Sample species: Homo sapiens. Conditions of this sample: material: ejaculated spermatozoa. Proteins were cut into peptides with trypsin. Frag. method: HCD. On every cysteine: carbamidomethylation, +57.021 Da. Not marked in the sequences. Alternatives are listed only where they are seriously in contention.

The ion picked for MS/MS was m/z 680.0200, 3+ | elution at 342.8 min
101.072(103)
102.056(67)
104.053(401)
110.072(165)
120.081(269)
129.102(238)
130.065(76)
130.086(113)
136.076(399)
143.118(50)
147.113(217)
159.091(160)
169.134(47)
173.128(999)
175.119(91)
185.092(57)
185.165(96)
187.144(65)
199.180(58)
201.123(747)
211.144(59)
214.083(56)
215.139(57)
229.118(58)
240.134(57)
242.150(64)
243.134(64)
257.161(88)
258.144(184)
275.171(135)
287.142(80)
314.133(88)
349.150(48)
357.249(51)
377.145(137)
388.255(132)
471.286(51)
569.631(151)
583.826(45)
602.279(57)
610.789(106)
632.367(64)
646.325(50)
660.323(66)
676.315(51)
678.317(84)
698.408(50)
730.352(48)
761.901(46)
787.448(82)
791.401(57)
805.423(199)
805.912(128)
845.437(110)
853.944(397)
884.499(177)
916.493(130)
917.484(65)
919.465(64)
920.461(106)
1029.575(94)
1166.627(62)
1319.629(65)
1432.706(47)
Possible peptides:
* SLMPSEINHLEWNVLQK (99%)
PTMs: none
Calculated monoisotopic mass: 2037.0353 Da
Error: +1.4 ppm
Intensity explained: 66%
Order taken from the database: S1-L2, E6-N8, W12-V14
Peak annotations:
101.072(103) immonium Q
102.056(67) immonium E
104.053(401) immonium M
110.072(165) immonium H
120.081(269) none
129.102(238) y1-18
130.065(76) none
130.086(113) y1-17
136.076(399) none
143.118(50) none
147.113(217) y1
159.091(160) immonium W
169.134(47) none
173.128(999) a2
175.119(91) none
185.092(57) int(PS)
185.165(96) none
187.144(65) none
199.180(58) none
201.123(747) b2
211.144(59) none
214.083(56) none
215.139(57) int(EI-28)
229.118(58) none
240.134(57) none
242.150(64) int(LQ)
243.134(64) int(EI)
257.161(88) y2-18
258.144(184) y2-17
275.171(135) y2
287.142(80) none
314.133(88) int(PSE)
349.150(48) none
357.249(51) none
377.145(137) none
388.255(132) y3
471.286(51) none
569.631(151) y14(3+)
583.826(45) y9(2+)
602.279(57) none
610.789(106) none
632.367(64) none
646.325(50) none
660.323(66) none
676.315(51) none
678.317(84) int(PSEINH)
698.408(50) none
730.352(48) none
761.901(46) y12(2+)
787.448(82) y6
791.401(57) none
805.423(199) y13(2+)
805.912(128) none
845.437(110) y14-17(2+)
853.944(397) y14(2+)
884.499(177) none
916.493(130) y7
917.484(65) none
919.465(64) y15(2+)
920.461(106) none
1029.575(94) y8
1166.627(62) y9
1319.629(65) none
1432.706(47) none